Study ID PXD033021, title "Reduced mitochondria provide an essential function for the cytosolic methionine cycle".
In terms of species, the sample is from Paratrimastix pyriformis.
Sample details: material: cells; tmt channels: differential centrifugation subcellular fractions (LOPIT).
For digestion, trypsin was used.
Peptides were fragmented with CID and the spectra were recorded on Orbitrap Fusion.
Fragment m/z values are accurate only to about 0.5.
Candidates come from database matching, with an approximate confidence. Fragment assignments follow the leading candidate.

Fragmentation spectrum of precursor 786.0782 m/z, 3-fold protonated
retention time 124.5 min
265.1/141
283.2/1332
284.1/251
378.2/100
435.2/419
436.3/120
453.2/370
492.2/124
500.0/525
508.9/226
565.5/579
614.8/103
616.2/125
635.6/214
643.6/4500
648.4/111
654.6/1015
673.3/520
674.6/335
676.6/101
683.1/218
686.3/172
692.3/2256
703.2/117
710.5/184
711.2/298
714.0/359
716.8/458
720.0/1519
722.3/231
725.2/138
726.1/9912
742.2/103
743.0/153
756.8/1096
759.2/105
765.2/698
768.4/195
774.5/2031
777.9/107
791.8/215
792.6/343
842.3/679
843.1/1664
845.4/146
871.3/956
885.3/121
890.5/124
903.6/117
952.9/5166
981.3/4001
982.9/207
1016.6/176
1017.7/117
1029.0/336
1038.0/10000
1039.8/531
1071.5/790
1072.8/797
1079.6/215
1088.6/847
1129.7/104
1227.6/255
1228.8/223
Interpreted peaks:
m/z 283.2: y2
m/z 453.2: y4
m/z 673.3: y6
m/z 774.5: y7
m/z 1071.5: y10
m/z 1227.6: y11
m/z 643.6: b10 2+
m/z 692.3: b11 2+
m/z 756.8: b12 2+
m/z 871.3: b15 2+
m/z 952.9: b16 2+
m/z 981.3: b17 2+
m/z 1038.0: b18 2+
m/z 435.2: y4-H2O
m/z 436.3: y4-H2O 13C
Peptide matches:
1) [TMT6plex]-GQTWGGSLIRPEATGYGLTY [confident, 99%]
Elemental formula: C104[13C]4H163N26[15N]O32
Calculated mass: 2355.2062 Da
Cleavages seen: 10 of 19
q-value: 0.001
Residues the ladder does not order: G1-I9, T19-Y20